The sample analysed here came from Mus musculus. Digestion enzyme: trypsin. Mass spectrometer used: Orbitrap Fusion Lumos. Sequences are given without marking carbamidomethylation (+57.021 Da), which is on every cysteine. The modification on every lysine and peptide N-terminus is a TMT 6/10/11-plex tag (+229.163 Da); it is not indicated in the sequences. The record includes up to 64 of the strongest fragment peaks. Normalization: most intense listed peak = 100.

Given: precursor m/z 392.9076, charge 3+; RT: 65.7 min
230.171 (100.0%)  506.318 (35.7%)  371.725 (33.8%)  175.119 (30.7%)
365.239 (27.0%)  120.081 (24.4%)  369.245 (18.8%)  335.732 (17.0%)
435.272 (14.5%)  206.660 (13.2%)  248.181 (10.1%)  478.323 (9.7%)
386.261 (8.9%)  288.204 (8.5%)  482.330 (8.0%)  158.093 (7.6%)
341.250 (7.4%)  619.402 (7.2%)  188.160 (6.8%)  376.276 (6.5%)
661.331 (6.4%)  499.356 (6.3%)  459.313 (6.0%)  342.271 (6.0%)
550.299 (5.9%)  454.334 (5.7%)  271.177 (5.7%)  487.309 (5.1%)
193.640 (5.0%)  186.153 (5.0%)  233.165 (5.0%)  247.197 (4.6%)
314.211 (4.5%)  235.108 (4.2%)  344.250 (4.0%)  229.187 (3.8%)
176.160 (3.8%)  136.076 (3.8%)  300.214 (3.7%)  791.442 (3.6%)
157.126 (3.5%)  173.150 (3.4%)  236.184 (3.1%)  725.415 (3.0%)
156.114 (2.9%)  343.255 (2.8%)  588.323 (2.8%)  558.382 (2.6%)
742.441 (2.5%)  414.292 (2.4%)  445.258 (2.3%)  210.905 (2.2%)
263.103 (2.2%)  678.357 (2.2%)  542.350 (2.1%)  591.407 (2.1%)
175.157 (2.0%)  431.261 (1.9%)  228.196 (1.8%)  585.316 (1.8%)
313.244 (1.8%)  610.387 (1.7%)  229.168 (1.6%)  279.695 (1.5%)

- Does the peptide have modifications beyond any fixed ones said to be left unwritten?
  Modifications to report: none.

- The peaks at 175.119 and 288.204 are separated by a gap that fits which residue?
  The distance between the peaks is 113.085, which fits the residue mass of leucine or isoleucine (L/I), 113.084.

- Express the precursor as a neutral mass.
  1175.701 Da; that is (m/z − 1.00728) times 3.

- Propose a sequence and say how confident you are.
  RLQDFLR - 98%

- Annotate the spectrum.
  * 120.081 = imm(F)
* 158.093 = y1-NH3
* 175.119 = y1
* 193.640 = b1++
* 230.171 = cleaved tag
* 271.177 = y2-NH3
* 288.204 = y2
* 314.211 = b3++
* 371.725 = b4++
* 435.272 = y3
* 445.258 = b5++
* 482.330 = b2-NH3
* 499.356 = b2
* 550.299 = y4
* 610.387 = b3-NH3
* 661.331 = y5-NH3
* 678.357 = y5
* 725.415 = b4-NH3
* 742.441 = b4
* 791.442 = y6